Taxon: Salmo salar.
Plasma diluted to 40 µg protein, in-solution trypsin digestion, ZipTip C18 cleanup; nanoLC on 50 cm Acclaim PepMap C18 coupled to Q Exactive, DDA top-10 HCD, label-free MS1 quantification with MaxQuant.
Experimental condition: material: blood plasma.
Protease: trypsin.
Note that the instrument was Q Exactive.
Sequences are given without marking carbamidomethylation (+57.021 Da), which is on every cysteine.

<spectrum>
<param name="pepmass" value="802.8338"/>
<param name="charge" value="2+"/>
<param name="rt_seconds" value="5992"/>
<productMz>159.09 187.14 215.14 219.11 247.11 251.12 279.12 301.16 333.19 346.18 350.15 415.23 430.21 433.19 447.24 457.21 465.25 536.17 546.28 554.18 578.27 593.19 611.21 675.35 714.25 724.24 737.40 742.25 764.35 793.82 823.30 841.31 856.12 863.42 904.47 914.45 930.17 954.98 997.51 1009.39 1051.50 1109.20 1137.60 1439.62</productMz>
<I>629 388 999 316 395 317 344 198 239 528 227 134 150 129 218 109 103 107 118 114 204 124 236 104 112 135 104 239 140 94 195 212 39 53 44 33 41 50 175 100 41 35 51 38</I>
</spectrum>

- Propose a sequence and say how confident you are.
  {"[+27.9949]-HGTDDGMVWMNWK": 0.85}

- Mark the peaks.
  {"159.09": "imm W", "333.19": "y2", "430.21": "y3-17", "447.24": "y3", "536.17": "b5-18", "554.18": "b5", "578.27": "y4", "593.19": "b6-18", "611.21": "b6", "714.25": "a7", "724.24": "b7-18", "742.25": "b7", "764.35": "y5", "793.82": "precursor-18(2+)", "823.30": "b8-18", "841.31": "b8", "863.42": "y6", "1009.39": "b9-18", "1051.50": "y8", "1439.62": "y12"}

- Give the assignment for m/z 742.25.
  The ion b7 accounts for m/z 742.25: the first 7 residues (HGTDDGM), charge 1+.

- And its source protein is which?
  Fibrinogen beta chain (LOC106578170, A0A1S3NAJ7), residues 454 to 466 (not unique: other genes encoding it, 1).